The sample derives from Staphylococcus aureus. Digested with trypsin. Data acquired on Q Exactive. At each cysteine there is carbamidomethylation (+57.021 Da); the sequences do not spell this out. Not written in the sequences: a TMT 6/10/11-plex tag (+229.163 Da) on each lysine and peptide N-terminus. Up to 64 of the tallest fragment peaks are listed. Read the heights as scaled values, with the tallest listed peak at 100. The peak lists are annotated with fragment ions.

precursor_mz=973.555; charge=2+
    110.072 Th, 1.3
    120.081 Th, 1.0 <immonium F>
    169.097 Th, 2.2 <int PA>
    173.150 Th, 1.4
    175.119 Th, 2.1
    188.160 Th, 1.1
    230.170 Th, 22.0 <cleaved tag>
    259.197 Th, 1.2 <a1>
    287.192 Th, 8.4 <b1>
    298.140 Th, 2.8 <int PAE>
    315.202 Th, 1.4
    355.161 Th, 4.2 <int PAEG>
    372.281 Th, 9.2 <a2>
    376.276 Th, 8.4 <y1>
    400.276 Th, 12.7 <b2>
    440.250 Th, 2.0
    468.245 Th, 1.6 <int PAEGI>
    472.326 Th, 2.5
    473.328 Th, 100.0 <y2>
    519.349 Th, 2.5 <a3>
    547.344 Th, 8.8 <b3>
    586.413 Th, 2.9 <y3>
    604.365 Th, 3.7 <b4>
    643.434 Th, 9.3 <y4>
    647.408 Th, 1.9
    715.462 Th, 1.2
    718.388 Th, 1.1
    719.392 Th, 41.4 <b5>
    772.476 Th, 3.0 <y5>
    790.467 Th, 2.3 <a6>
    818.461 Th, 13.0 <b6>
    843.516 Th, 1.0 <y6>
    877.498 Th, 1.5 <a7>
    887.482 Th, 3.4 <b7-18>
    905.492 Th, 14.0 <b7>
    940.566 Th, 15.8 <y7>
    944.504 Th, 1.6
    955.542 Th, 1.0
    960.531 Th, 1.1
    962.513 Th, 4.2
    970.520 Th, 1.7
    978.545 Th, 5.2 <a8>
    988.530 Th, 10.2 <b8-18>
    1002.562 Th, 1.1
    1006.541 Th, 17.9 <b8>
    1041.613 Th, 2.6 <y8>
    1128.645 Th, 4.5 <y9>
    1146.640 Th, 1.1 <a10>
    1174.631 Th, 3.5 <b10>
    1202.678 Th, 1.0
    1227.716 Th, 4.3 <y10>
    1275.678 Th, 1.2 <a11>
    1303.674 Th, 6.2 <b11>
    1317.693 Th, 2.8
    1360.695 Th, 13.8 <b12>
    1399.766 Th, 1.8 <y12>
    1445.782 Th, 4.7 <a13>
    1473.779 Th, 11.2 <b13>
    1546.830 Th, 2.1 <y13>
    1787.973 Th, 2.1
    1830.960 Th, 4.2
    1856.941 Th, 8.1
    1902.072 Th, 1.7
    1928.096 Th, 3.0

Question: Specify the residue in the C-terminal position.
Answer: Lysine, i.e. K.

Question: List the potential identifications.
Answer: GIFGDVSTPAEGIPK, very strong

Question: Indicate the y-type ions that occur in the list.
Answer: y1, y2, y3, y4, y5, y6, y7, y8, y9, y10, y12 and y13.